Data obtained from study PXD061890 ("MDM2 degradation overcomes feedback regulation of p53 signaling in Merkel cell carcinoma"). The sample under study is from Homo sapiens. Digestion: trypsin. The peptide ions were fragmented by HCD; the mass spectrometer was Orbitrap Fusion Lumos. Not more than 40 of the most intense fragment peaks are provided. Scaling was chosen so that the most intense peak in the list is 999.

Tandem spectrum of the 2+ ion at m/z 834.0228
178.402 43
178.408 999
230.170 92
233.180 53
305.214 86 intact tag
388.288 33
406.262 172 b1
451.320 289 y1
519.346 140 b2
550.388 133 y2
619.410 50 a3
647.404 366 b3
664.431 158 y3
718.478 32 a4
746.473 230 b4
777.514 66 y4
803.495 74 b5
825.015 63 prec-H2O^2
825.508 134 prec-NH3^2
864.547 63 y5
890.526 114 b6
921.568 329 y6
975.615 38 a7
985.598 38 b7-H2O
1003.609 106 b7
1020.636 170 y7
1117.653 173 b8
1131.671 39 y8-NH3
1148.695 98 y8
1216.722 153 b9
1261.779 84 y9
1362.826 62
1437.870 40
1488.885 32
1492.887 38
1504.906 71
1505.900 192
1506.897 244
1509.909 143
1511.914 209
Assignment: (+304.21)-TLQVGSLNVK(+304.21) [0.99]
Precursor mass error: +2.2 ppm | Matched intensity: 60% | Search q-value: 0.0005 | Protein match: Hydroxyacylglutathione hydrolase, mitochondrial (HAGH, Q16775) | Measured neutral mass: 1666.031 Da | Order taken from the database: none